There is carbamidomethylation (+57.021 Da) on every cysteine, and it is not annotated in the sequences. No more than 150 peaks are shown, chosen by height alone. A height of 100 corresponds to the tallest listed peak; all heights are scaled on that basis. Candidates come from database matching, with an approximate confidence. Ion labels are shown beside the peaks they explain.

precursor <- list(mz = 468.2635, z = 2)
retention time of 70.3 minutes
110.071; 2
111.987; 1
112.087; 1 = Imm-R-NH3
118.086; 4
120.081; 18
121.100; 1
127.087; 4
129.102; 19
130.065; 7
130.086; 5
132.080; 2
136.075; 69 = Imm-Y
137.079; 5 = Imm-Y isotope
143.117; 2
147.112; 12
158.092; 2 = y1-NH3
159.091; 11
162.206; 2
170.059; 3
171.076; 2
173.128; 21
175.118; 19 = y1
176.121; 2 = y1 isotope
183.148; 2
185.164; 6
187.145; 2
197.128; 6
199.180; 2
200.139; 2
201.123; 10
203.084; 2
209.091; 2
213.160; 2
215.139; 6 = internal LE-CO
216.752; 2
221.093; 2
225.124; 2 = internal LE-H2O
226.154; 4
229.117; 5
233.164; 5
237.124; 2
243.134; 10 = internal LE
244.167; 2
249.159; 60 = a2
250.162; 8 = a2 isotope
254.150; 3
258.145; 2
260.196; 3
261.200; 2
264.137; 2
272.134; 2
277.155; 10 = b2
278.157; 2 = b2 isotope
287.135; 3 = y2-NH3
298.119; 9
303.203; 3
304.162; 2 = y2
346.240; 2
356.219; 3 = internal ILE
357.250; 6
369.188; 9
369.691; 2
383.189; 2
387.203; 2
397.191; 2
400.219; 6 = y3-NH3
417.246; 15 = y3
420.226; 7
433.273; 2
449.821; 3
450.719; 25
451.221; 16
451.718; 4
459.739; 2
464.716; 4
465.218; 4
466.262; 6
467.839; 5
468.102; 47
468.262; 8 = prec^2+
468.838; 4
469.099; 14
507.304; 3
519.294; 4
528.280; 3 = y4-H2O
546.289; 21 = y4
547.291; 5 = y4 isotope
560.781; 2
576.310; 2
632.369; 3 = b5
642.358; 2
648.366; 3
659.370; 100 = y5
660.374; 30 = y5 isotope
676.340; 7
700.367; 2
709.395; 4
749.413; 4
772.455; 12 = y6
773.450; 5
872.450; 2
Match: YILELER
Estimated probability: 99%
Modified residues: none
Calculated monoisotopic mass: 934.5124 Da
Precursor mass error: +0.1 ppm
Matched intensity: 50%
Cleavages seen: 6 of 6
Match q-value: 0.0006
Residues whose order the peaks leave open: none

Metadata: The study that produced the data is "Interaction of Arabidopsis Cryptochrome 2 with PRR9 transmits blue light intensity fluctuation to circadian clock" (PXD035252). Species: Arabidopsis thaliana. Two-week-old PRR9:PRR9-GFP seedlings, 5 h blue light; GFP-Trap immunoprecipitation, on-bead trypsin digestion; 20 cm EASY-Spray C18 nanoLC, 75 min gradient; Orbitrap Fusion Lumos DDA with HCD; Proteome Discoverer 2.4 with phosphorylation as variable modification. Experimental condition: genotype: PRR9:PRR9-GFP transgenic; material: seedlings; treatment: blue light 40 µmol m-2 s-1; time: 5 h blue light from ZT0 (ZT5); medium: MS medium with 3% sucrose; extract: GFP-Trap immunoprecipitation of PRR9-GFP, on-bead trypsin digest. Proteins were proteolysed with trypsin. Acquisition: HCD on Orbitrap Fusion Lumos.